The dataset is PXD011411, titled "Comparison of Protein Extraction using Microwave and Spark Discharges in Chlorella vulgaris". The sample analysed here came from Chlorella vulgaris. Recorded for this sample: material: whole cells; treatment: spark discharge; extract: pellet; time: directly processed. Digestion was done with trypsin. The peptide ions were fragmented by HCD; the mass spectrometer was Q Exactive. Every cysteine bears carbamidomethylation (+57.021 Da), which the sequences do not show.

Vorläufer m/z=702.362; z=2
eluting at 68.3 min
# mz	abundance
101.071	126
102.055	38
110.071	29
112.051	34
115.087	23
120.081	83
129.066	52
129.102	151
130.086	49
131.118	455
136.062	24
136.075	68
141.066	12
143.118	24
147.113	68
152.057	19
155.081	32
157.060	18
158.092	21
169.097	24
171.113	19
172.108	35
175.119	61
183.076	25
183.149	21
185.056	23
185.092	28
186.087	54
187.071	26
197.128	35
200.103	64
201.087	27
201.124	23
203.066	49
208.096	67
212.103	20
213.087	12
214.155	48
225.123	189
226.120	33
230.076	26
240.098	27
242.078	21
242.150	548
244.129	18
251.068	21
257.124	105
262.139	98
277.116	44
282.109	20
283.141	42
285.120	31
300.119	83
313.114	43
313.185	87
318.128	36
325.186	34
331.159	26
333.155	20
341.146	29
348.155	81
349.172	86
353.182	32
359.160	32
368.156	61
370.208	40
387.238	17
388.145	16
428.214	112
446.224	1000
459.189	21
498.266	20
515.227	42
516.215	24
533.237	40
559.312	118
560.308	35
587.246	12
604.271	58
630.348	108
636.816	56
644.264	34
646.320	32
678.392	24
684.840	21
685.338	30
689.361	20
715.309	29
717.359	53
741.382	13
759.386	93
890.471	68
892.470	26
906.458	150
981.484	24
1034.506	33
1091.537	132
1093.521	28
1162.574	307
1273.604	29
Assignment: LQAGQFEALPSDK - 0.99
PTMs: none
Elemental formula: C62H98N16O21
Calculated monoisotopic mass: 1402.7092 Da
Share of listed intensity explained: 68%
Cleavages seen: 11 of 12
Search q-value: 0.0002
Source protein: RNA-binding protein 8A (D9Q98_009610, A0A9D4YT01)
Residues: 28-40
Taxon: Chlorella vulgaris
Annotated peaks: 147.113 is y1, 262.139 is y2, 349.172 is y3, 446.224 is y4, 559.312 is y5, 630.348 is y6, 759.386 is y7, 906.458 is y8, 1034.506 is y9, 1091.537 is y10, 1162.574 is y11, 242.150 is b2, 313.185 is b3, 370.208 is b4, 498.266 is b5, 129.102 is y1-H2O, 130.086 is y1-NH3, 244.129 is y2-H2O, 331.159 is y3-H2O, 428.214 is y4-H2O, 741.382 is y7-H2O, 1273.604 is y12-NH3, 636.816 is y12-H2O++, 225.123 is b2-NH3, 353.182 is b4-NH3, 214.155 is a2, 129.066 is internal AG, 158.092 is internal GQ-CO, 172.108 is internal QA-CO, 183.076 is internal EA-H2O, 185.056 is internal SD-H2O, 185.092 is internal PS, 186.087 is internal GQ, 200.103 is internal QA, 201.087 is internal EA, 203.066 is internal SD, 257.124 is internal QAG, 277.116 is internal FE, 282.109 is internal PSD-H2O, 300.119 is internal PSD, 333.155 is internal GQF, 348.155 is internal FEA, 101.071 is Q immonium, 102.055 is E immonium, 120.081 is F immonium